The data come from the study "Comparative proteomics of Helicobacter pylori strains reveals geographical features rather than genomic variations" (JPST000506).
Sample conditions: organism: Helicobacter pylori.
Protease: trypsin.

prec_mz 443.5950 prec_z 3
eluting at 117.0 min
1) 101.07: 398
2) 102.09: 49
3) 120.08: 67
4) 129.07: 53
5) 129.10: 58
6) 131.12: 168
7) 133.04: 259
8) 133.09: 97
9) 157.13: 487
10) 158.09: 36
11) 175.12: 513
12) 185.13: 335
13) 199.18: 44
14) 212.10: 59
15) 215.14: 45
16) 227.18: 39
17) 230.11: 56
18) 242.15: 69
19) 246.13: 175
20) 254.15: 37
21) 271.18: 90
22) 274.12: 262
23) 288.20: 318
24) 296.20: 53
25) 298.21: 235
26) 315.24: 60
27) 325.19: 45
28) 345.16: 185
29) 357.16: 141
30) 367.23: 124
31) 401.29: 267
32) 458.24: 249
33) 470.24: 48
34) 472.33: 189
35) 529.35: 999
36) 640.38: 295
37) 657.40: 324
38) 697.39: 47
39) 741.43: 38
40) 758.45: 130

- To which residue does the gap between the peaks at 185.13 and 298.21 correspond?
  Gap of 113.08 observed, consistent with residue mass 113.08 for leucine or isoleucine (L/I).

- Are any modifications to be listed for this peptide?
  Yes (carbamidomethylation on C4).

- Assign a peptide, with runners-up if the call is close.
  LALC[Carbamidomethyl]ITQGALLR
Match probability: 99%

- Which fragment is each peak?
  101.07 imm. Q, 129.07 internal GA, 133.04 imm. C(cam), 157.13 a2, 158.09 y1-NH3, 175.12 y1, 185.13 b2, 199.18 internal LL-CO, 212.10 internal TQ-H2O, 215.14 internal IT, 227.18 internal LL, 230.11 internal TQ, 242.15 internal GAL, 246.13 internal LC[Carbamidomethyl]-CO, 271.18 y2-NH3, 274.12 internal LC[Carbamidomethyl], 288.20 y2, 298.21 b3, 345.16 internal ALC[Carbamidomethyl], 401.29 y3, 458.24 b4, 472.33 y4, 529.35 y5, 640.38 y6-NH3, 657.40 y6, 741.43 y7-NH3, 758.45 y7